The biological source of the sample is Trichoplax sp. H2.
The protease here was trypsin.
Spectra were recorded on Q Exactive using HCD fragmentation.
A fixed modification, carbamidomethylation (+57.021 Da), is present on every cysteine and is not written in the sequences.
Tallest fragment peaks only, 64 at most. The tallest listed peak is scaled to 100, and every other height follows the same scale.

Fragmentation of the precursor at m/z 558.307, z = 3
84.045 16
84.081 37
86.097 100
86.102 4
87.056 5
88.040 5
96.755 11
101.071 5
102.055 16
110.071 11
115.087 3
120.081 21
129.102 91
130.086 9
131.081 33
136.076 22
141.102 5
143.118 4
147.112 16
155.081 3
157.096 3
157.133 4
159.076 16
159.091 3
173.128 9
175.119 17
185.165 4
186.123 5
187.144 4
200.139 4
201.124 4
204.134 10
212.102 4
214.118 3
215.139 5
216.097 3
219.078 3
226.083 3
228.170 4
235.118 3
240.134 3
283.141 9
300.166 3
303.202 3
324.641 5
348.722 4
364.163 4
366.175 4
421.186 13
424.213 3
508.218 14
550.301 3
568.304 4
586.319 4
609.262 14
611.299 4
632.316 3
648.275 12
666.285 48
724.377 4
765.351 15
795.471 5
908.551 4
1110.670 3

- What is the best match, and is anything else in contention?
  VKPGQTIALVGTSGCGK
Probability: 99%

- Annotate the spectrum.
  84.045 -> imm(Q-NH3), 84.081 -> imm(K-NH3), 86.097 -> imm(L/I), 101.071 -> imm(Q), 129.102 -> y_1-H2O, 130.086 -> y_1-NH3, 147.112 -> y_1, 186.123 -> y_2-H2O, 204.134 -> y_2, 228.170 -> b_2, 283.141 -> internal PGQ, 324.641 -> y_7-H2O²⁺, 364.163 -> y_3, 421.186 -> y_4, 508.218 -> y_5, 568.304 -> internal PGQTIA, 609.262 -> y_6, 648.275 -> y_7-H2O, 666.285 -> y_7, 765.351 -> y_8, 795.471 -> b_8, 908.551 -> b_9

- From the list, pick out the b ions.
  b2, b8 and b9.

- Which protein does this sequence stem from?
  Uncharacterized protein (TRIADDRAFT_54423, B3RRZ8, Trichoplax adhaerens), residues 1038 to 1054 (shared; other genes: 1).

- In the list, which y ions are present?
  y1, y2, y3, y4, y5, y6, y7 and y8.

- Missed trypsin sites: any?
  Missed cleavages: none.